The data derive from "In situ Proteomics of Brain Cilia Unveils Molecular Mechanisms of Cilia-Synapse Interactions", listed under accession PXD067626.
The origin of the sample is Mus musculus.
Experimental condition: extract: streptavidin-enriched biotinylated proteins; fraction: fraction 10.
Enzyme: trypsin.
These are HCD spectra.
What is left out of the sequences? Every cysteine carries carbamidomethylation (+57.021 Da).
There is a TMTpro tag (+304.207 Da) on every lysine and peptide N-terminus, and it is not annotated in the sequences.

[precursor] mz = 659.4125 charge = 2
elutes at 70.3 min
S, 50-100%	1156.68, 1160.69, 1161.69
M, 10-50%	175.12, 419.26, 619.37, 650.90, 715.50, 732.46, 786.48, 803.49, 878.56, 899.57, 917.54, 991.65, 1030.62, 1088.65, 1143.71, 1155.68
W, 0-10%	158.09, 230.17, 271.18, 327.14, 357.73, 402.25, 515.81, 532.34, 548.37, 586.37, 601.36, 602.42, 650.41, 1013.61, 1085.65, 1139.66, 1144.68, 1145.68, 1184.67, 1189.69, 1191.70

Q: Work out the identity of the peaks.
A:
ion	m/z
y1-NH3	158.09
y1	175.12
y2-NH3	271.18
b1	419.26
b2	532.34
y5	586.37
b3-H2O	601.36
b3	619.37
parent-H2O++	650.41
parent-NH3++	650.90
b4	732.46
y7	786.48
b5	803.49
y8	899.57
b6	917.54
b7	1030.62
b8	1143.71

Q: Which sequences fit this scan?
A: NISLANIIR - near certain

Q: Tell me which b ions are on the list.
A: b1, b2, b3, b4, b5, b6, b7 and b8.

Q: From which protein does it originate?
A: Actin-binding protein WASF1 (Wasf1, Q8R5H6), residues 31 to 39.

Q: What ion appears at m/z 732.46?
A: You are looking at b4 at m/z 732.46, which corresponds to the first 4 residues (NISL), charge 1+.

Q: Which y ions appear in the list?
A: y1, y5, y7 and y8.